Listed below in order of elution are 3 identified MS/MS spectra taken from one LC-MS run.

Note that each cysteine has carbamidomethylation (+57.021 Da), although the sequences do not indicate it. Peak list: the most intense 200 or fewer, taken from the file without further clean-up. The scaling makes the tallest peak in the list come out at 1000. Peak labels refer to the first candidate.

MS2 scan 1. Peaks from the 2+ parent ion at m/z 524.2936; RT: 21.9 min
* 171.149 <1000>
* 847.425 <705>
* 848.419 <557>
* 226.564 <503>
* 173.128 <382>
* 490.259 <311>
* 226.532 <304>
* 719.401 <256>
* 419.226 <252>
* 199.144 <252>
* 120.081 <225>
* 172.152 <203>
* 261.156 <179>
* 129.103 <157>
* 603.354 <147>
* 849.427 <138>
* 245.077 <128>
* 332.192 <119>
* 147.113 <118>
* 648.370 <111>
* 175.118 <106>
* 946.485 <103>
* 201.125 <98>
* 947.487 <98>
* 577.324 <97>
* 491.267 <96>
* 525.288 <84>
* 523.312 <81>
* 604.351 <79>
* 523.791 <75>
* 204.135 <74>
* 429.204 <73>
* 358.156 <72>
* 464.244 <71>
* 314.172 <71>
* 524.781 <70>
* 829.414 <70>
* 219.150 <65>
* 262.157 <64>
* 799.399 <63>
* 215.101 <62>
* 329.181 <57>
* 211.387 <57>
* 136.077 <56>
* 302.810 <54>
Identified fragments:
* 175.12 = y1
* 464.24 = y4
* 577.32 = y5
* 648.37 = y6
* 719.40 = y7
* 201.13 = b2
* 329.18 = b3
* 173.13 = a2
Candidate peptides:
1. TVQAALTTSR | 0.99
Mods: none
Chemical formula: C43H78N14O16
Monoisotopic mass: 1046.5720 Da
Order not fixed by the main ion series: T1-V2, T7-S9

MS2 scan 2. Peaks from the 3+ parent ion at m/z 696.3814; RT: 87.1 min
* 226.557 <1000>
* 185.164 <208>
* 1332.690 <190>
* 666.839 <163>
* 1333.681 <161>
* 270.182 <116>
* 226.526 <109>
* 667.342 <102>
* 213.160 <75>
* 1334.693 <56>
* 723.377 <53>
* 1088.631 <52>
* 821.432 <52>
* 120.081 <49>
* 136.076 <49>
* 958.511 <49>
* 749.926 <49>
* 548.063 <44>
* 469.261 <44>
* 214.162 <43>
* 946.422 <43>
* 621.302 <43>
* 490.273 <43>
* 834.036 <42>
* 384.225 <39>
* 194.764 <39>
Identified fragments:
* 958.51 = y8
* 666.84 = y11 2+
* 723.38 = y12 2+
* 213.16 = b2
* 270.18 = b3
* 185.16 = a2
* 120.08 = imm. F
* 136.08 = imm. Y
* 667.34 = y11 2+ 13C
Candidate peptides:
1. LVGLSATLPNYHDVATFLR | 0.90
Mods: none
Chemical formula: C96H151N25O27
Monoisotopic mass: 2086.1211 Da
Order not fixed by the main ion series: L1-V2, L4-T7, P9-Y11, H12-R19

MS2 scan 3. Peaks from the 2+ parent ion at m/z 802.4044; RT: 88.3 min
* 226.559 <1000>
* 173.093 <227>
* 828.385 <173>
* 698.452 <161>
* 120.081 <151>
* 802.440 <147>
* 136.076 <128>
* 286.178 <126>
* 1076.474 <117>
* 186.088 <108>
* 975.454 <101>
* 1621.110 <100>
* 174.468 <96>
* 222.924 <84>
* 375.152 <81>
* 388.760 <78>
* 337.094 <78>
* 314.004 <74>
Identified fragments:
* 828.39 = y7
* 975.45 = y8
* 173.09 = b2
* 286.18 = b3
* 120.08 = imm. F
Candidate peptides:
1. TAILETFGSFDQFK | 0.90
Mods: none
Chemical formula: C75H110N16O23
Monoisotopic mass: 1602.7930 Da
Order not fixed by the main ion series: T1-A2, L4-T6, G8-K14

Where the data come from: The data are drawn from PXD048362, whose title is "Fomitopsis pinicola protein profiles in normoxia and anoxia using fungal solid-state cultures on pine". Sampled organism(s): Fomitopsis pinicola. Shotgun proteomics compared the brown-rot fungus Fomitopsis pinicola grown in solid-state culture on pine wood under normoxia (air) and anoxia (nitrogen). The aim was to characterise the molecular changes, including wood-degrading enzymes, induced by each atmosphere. Proteins were subjected to digestion with trypsin. The mass spectrometer used for acquisition was Orbitrap Exploris 480.